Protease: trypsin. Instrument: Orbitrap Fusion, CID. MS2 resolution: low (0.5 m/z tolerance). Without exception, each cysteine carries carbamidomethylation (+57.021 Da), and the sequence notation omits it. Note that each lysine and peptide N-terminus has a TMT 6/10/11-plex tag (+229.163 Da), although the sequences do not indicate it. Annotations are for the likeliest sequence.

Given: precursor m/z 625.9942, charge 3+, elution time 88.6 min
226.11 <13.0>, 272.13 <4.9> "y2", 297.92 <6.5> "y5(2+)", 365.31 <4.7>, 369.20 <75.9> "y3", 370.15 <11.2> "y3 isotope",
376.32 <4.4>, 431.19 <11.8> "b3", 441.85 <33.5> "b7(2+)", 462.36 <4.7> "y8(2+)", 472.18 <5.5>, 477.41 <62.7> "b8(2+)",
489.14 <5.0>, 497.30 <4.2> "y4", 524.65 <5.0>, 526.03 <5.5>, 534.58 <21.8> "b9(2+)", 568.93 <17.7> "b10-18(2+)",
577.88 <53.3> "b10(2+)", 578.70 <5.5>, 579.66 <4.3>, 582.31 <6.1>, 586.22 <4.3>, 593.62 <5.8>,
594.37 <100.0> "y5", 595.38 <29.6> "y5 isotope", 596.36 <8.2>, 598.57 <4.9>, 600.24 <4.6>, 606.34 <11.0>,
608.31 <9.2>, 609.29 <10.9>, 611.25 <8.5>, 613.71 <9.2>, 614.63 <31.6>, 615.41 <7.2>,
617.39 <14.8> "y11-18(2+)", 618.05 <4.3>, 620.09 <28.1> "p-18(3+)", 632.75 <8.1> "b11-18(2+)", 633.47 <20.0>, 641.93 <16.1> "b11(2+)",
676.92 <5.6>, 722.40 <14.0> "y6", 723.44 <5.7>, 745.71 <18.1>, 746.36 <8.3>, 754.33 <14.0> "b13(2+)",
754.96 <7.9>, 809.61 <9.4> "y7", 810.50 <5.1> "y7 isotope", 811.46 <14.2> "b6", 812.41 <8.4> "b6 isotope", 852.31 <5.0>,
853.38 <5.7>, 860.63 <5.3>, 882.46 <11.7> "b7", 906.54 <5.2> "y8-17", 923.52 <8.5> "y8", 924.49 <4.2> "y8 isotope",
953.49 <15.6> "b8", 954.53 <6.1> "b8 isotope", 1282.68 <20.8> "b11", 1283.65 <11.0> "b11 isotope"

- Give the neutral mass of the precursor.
  1874.961 Da [(m/z − 1.00728) × 3].

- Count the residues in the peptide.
  It contains 16 residues.

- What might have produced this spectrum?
  * GGSPPWAANSQPQPPR (confident)

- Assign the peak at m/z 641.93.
  The ion b11(2+) gives the peak at m/z 641.93; it corresponds to the first 11 residues (GGSPPWAANSQ), charge 2+.

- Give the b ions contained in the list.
  b3, b6, b7, b8, b9, b10, b11 and b13.

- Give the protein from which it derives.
  Myosin light chain kinase, smooth muscle (MYLK, Q15746), residues 303 to 318.